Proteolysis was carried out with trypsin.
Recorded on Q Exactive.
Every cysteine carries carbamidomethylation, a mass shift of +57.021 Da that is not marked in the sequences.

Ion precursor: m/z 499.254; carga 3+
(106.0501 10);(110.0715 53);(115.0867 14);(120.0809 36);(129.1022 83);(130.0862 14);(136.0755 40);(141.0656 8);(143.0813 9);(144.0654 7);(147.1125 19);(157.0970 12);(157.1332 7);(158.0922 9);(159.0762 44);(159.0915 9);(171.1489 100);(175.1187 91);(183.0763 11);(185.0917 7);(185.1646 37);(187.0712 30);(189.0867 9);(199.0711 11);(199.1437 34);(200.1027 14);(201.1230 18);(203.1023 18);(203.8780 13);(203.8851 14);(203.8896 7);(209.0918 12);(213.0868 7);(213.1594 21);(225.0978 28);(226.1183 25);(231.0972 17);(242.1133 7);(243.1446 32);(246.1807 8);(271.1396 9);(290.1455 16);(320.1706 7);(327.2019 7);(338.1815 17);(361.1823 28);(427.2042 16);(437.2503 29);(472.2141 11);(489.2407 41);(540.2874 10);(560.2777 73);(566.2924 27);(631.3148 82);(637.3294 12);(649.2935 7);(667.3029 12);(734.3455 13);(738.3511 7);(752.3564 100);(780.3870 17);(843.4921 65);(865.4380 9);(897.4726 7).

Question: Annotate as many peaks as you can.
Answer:
110.0715  imm. H
115.0867  internal-AA-CO
143.0813  internal-AA
158.0922  y1-NH3
159.0762  internal-AD-CO
175.1187  y1
185.1646  internal-LV-CO
187.0712  internal-AD
200.1027  internal-AQ
201.1230  internal-SL
213.1594  internal-LV
225.0978  b2
271.1396  internal-AAQ
290.1455  y2
320.1706  b3-H2O
338.1815  b3
361.1823  y3
437.2503  b4
472.2141  y4-NH3
489.2407  y4
560.2777  y5
566.2924  b5
631.3148  y6
637.3294  b6
734.3455  b7-H2O
752.3564  b7
865.4380  b8

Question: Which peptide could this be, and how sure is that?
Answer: HSLVEADIAAQADR - almost certain, 99%

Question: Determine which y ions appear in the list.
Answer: y1, y2, y3, y4, y5 and y6.

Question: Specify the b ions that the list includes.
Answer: b2, b3, b4, b5, b6, b7 and b8.